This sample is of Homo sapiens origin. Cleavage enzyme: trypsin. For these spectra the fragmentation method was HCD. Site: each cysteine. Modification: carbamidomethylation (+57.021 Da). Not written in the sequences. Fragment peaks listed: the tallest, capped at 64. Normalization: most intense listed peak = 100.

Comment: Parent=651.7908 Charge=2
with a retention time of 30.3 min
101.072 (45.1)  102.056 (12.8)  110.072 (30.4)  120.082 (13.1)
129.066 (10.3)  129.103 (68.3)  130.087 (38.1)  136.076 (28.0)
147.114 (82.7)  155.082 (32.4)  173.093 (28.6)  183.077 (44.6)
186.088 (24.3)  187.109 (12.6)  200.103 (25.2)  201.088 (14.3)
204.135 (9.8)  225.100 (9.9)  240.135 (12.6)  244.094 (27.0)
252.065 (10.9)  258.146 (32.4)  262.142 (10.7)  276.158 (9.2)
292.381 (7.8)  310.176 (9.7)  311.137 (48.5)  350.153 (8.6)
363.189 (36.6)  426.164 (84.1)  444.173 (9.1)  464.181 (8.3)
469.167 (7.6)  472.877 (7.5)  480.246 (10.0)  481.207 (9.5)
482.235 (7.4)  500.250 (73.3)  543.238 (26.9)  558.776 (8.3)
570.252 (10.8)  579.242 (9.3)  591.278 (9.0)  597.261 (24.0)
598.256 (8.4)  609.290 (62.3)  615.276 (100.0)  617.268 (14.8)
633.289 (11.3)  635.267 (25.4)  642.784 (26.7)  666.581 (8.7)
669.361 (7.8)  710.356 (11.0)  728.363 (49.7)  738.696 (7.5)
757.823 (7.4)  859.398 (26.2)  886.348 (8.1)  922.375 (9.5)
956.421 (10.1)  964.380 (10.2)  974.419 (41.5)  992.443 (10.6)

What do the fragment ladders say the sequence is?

For the precursor at m/z 651.7908 in charge state 2+, the neutral mass is 1301.567 Da.

Series: y; read from: C-terminus; start: water plus a proton (19.018):
y1 147.114: +128.096 = K
y2 276.158: +129.044 = E
y3 363.189: +87.031 = S
y4 500.250: +137.061 = H
y5 615.276: +115.026 = maybe D
y6 728.363: +113.087 = L/I
y7 859.398: +131.035 = M
y8 974.419: +115.021 = D
Gap between the last y ion and the whole peptide (MH+): 328.16 = a stretch of undetermined residues

With a proton (1.007) as the starting point, the b ladder from the N-terminus reads:
b2 201.088: +200.081 = tentatively A + E, order unknown
b4 444.173: +243.085 = tentatively D + Q, or E + N, or G + W, order unknown

Across the two ladders, b 201.088 to the complement of y 974.419: 128.07 = Q

Putting the steps together: [200.081 Da]QDML[115.026 Da]HSEK. This is not a full sequence. L = Leu or Ile.

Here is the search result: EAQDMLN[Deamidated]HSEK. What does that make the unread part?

- EA: calculated 200.080, observed 200.081
- N[Deamidated]: calculated 115.027, observed 115.026
The whole peptide comes to 1301.556 Da, against 1301.567 measured.

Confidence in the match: secure
Marked peaks: 101.07 imm(Q), 102.06 a_1, 110.07 imm(H), 129.10 y_1-H2O, 130.09 y_1-NH3, 147.11 y_1, 173.09 a_2, 183.08 b_2-H2O, 200.10 internal AQ, 201.09 b_2, 225.10 internal HS, 244.09 internal QD, 258.15 y_2-H2O, 276.16 y_2, 311.14 b_3-H2O, 363.19 y_3, 426.16 b_4-H2O, 444.17 b_4, 469.17 internal N[Deamidated]HSE, 482.24 y_4-H2O, 500.25 y_4, 543.24 y_9-NH3 2+, 597.26 y_5-H2O, 598.26 y_5-NH3, 615.28 y_5, 642.78 p-H2O 2+, 710.36 y_6-H2O, 728.36 y_6, 859.40 y_7, 922.38 b_8-H2O, 956.42 y_8-H2O, 974.42 y_8